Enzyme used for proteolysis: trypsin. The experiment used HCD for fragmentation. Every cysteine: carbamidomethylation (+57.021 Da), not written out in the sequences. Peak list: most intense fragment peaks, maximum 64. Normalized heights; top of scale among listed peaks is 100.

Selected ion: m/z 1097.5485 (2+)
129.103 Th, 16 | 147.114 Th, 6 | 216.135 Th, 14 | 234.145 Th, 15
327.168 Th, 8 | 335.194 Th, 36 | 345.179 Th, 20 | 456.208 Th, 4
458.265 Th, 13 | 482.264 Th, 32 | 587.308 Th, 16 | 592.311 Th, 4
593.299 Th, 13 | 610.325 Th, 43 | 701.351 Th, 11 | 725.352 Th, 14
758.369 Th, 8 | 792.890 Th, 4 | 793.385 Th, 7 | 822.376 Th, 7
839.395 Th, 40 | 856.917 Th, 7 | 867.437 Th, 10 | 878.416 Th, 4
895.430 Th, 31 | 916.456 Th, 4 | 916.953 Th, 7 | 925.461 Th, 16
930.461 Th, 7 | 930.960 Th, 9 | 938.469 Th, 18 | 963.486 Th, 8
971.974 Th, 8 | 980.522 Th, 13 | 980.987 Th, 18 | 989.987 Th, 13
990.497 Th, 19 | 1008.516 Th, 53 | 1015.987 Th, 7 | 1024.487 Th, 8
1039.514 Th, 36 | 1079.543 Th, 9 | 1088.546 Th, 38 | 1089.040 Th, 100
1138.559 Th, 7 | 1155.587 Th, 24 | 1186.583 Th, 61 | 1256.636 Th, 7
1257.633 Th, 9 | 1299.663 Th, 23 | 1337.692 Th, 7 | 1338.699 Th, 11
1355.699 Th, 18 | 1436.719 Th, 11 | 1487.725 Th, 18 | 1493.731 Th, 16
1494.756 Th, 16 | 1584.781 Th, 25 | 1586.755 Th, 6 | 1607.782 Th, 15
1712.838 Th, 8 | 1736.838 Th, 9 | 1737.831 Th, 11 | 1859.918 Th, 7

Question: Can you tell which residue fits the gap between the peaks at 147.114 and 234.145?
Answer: The spacing of 87.031 matches serine (S), whose residue mass is 87.032.

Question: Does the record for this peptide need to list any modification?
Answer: Nope.

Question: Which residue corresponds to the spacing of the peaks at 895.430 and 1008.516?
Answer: That is a gap of 113.086, so it matches leucine or isoleucine (L/I) (residue mass 113.084).

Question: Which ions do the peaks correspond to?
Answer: 129.103 (y1-H2O), 147.114 (y1), 216.135 (b2), 234.145 (y2), 327.168 (b3-H2O), 335.194 (y3), 345.179 (b3), 458.265 (b4), 482.264 (y4), 587.308 (b5), 592.311 (y5-H2O), 593.299 (y5-NH3), 610.325 (y5), 701.351 (b6), 725.352 (y6), 758.369 (b7), 792.890 (b14++), 793.385 (b14++ iso1), 822.376 (y7-NH3), 839.395 (y7), 856.917 (b15++), 867.437 (a8), 878.416 (b8-NH3), 895.430 (b8), 916.456 (y16-H2O++), 916.953 (y16-NH3++), 925.461 (y16++), 930.461 (b16++), 930.960 (b16++ iso1), 938.469 (y8), 971.974 (b17-H2O++), 980.522 (a9), 980.987 (b17++), 989.987 (y17++), 990.497 (b9-H2O), 1008.516 (b9), 1015.987 (b18-NH3++), 1024.487 (b18++), 1039.514 (y9), 1088.546 (precursor-H2O++), 1089.040 (precursor-NH3++), 1138.559 (b10-NH3), 1155.587 (b10), 1186.583 (y10), 1256.636 (b11), 1257.633 (b11 iso1), 1299.663 (y11), 1337.692 (b12-H2O), 1338.699 (b12-H2O iso1), 1355.699 (b12), 1436.719 (y12), 1493.731 (y13), 1584.781 (b14), 1607.782 (y14), 1712.838 (b15), 1736.838 (y15), 1737.831 (y15 iso1), 1859.918 (b16)

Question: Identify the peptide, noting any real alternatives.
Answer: SKEIENGHIFTVNDQFTSK (near certain, 99%)

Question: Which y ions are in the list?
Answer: y1, y2, y3, y4, y5, y6, y7, y8, y9, y10, y11, y12, y13, y14, y15, y16 and y17.